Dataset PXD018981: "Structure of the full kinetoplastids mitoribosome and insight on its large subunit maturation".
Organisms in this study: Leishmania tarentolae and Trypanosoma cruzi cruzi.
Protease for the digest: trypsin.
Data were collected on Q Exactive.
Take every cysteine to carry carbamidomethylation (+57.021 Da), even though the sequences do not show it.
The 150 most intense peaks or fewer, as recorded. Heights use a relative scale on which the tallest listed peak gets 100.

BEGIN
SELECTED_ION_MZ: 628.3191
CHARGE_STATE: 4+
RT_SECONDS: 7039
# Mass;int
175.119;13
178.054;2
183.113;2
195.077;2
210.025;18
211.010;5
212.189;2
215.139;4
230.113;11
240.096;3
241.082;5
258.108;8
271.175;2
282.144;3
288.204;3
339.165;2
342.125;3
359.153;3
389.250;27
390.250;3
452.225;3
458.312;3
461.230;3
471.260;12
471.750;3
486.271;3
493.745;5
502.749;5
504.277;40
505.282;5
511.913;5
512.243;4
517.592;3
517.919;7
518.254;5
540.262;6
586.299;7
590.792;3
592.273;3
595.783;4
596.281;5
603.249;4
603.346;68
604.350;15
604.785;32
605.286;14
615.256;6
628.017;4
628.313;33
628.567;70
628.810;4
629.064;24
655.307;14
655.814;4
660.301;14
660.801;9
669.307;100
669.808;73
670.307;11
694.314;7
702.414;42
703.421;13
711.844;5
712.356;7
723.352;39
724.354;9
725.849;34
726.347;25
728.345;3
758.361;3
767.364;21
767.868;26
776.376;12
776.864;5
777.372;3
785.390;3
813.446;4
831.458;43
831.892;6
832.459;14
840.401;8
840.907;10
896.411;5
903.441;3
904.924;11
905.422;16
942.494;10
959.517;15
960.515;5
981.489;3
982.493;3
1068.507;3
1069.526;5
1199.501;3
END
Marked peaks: y1 = 175.119 | y2 = 288.204 | y3 = 389.250 | y4 = 504.277 | y5 = 603.346 | y6 = 702.414 | y7 = 831.458 | y8 = 959.517 | b5 = 586.299 | b6 = 723.352 | b8²⁺ = 461.230 | b10²⁺ = 540.262 | b11²⁺ = 604.785 | b12²⁺ = 669.307 | b13²⁺ = 725.849 | b14²⁺ = 776.376 | b14³⁺ = 517.919 | b15²⁺ = 840.401 | b16²⁺ = 904.924 | y2-NH3 = 271.175 | y4-H2O = 486.271 | y7-H2O = 813.446 | y8-NH3 = 942.494 | y8-NH3²⁺ = 471.750 | b8-H2O = 903.441 | b8-H2O²⁺ = 452.225 | b9-H2O²⁺ = 502.749 | b11-H2O²⁺ = 595.783 | b12-H2O²⁺ = 660.301 | b14-H2O²⁺ = 767.364 | b15-NH3²⁺ = 831.892 | b16-NH3²⁺ = 896.411 | prec⁴⁺ = 628.313 | int. LT = 215.139 | int. TQ = 230.113 | int. QE-H2O = 240.096 | int. QE = 258.108 | int. TQE = 359.153 | y3 M+1 = 390.250 | y4 M+1 = 505.282 | b14³⁺ M+1 = 518.254 | b11-H2O²⁺ M+1 = 596.281 | y5 M+1 = 604.350 | b11²⁺ M+1 = 605.286 | prec⁴⁺ M+1 = 628.567 | b12-H2O²⁺ M+1 = 660.801 | b12²⁺ M+1 = 669.808 | b12²⁺ M+2 = 670.307 | y6 M+1 = 703.421 | b6 M+1 = 724.354 | b13²⁺ M+1 = 726.347 | b14-H2O²⁺ M+1 = 767.868 | y7 M+1 = 832.459 | b15²⁺ M+1 = 840.907 | b16²⁺ M+1 = 905.422 | y8 M+1 = 960.515
Proposed peptides:
1) NTVRDHPTTGEELTQEVVDTIR (99%)
Modified residues: none
Molecular formula: C104H172N32O40
Mass error: +2.6 ppm
Bonds covered: 15 of 21
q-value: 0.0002
Observed mass: 2509.247 Da
Order not shown by the fragments: N1-D5, P7-T8, T9-G10